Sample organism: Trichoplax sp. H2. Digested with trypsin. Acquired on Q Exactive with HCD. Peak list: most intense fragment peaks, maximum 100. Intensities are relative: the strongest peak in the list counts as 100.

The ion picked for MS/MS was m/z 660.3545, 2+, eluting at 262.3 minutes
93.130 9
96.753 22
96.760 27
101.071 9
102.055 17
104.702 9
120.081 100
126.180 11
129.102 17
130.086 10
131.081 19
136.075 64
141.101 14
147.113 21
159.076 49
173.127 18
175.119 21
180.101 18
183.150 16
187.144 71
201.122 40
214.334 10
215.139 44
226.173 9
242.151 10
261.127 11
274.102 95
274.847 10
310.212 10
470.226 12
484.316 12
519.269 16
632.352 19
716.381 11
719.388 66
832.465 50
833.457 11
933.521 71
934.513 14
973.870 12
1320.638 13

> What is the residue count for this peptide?
12 residues in total.

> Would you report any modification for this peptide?
Yes, namely carbamidomethylation on C10.

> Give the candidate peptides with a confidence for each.
SADITLSIAC[Carbamidomethyl]LR
Estimated confidence: high
Could also be: none

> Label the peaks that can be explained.
131.08 a2, 159.08 b2, 175.12 y1, 274.10 b3, 470.23 b5-H2O, 519.27 y4, 632.35 y5, 719.39 y6, 832.47 y7, 933.52 y8

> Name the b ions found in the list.
b2 and b3.

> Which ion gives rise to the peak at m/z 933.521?
m/z 933.521 is labelled y8, which refers to the last 8 residues (TLSIACLR), charge 1+.